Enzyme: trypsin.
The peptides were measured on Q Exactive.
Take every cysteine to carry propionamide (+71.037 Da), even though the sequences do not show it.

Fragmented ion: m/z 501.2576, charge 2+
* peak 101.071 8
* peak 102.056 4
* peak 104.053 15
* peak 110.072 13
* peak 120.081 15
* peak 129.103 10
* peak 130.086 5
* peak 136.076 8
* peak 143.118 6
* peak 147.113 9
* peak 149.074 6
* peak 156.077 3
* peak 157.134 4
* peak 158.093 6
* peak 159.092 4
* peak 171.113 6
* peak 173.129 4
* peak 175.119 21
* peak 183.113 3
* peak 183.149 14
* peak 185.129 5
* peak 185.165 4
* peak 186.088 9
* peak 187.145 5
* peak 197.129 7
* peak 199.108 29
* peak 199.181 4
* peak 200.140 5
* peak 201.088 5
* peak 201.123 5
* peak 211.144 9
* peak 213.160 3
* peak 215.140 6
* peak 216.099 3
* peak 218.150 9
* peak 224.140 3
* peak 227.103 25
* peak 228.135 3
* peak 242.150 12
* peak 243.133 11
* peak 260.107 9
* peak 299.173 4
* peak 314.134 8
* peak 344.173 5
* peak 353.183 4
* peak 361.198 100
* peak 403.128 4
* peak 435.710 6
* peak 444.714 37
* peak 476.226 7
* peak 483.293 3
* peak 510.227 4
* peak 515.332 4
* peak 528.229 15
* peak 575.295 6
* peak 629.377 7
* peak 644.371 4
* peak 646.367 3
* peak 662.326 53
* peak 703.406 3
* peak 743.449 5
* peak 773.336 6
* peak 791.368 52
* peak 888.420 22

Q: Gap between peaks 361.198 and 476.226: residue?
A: The spacing of 115.028 matches aspartate (D), whose residue mass is 115.027.

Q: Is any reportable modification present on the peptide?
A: Nope.

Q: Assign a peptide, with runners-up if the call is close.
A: LPESVDWR 95%

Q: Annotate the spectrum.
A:
imm. E 102.056
y1-NH3 158.093
imm. W 159.092
y1 175.119
a2 183.149
PE-CO internal 199.108
b2 211.144
PE internal 227.103
PES internal 314.134
y2-NH3 344.173
y2 361.198
y7-H2O²⁺ 435.710
y7²⁺ 444.714
y3 476.226
PESVD internal 528.229
y4 575.295
y5 662.326
y6 791.368
y7 888.420

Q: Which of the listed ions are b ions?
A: b2.

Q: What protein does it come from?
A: Uncharacterized protein (PIB30_003257, A0ABU6R3P6, Stylosanthes scabra), residues 140 to 147 (shared; other genes: 5).